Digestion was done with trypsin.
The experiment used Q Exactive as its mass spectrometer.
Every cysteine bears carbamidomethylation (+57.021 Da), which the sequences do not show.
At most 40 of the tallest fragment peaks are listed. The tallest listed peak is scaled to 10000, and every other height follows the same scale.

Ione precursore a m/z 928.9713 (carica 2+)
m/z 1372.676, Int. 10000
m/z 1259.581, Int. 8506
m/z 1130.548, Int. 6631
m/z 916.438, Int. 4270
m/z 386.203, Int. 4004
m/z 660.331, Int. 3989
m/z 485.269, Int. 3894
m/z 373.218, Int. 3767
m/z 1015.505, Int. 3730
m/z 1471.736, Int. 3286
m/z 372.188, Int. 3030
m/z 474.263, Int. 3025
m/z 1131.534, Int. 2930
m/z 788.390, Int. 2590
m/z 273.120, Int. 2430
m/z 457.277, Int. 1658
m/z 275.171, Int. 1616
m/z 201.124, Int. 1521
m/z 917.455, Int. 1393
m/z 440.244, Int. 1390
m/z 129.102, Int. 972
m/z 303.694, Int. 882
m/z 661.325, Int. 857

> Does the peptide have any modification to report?
No modifications to list.

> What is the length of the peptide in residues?
Residue count: 17.

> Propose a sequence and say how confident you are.
LSGQVLEDVQQGETPTR (confidence 0.99)

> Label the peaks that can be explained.
201.124 = b2 | 273.120 = int. SGQ | 372.188 = int. SGQV | 373.218 = y3 | 386.203 = b4 | 457.277 = a5 | 474.263 = y4 | 485.269 = b5 | 660.331 = y6 | 788.390 = y7 | 916.438 = y8 | 1015.505 = y9 | 1130.548 = y10 | 1259.581 = y11 | 1372.676 = y12 | 1471.736 = y13

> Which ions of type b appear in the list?
b2, b4 and b5.